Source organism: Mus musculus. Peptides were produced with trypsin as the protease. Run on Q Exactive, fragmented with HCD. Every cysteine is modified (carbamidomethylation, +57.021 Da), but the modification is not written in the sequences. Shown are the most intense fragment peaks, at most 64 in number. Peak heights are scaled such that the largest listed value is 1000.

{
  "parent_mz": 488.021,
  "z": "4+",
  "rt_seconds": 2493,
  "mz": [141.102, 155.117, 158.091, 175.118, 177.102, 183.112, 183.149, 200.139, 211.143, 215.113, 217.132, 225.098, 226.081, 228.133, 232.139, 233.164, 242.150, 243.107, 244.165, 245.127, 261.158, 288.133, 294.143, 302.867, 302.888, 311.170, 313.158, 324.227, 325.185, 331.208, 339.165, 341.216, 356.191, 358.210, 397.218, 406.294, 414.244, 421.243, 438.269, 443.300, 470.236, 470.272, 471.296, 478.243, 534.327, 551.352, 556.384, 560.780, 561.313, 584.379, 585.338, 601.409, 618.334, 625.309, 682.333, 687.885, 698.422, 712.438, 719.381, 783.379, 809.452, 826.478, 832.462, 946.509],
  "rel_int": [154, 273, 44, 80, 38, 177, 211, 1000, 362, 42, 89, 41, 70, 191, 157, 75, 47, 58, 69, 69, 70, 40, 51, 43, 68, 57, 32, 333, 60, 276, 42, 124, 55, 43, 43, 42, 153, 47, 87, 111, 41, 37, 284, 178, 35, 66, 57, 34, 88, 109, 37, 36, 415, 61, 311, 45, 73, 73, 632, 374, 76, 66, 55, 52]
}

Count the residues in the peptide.
It has 17 residues.

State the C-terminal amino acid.
It is arginine (R).

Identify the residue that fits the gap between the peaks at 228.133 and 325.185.
Gap 97.052: proline (P), residue mass 97.053.

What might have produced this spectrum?
1) NIPLLFLQNITGFM(ox)VGR	almost certain

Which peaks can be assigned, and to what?
a2: 200.139
y7-64: 719.381
y6-64: 618.334
y7: 783.379
int IPL: 324.227
y6: 682.333
int PLLF: 471.296
y3: 331.208
b2: 228.133
y4: 478.243
y2: 232.139
y4-64: 414.244
int PLLFL: 584.379
y5-64: 561.313
b4: 438.269
y1: 175.118
b6: 698.422
int PLLFLQ: 712.438
b5: 551.352
y5: 625.309
b3: 325.185
y8-64: 832.462
int LQN: 356.191
y9-64: 946.509
b4-17: 421.243
y1-17: 158.091
y2-17: 215.113
b5-17: 534.327
y10-18^2+: 560.780
y5^2+: 313.158

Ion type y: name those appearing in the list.
y1, y2, y3, y4, y5, y6 and y7.

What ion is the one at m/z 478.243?
m/z 478.243 is labelled y4, which refers to the last 4 residues (MVGR), charge 1+.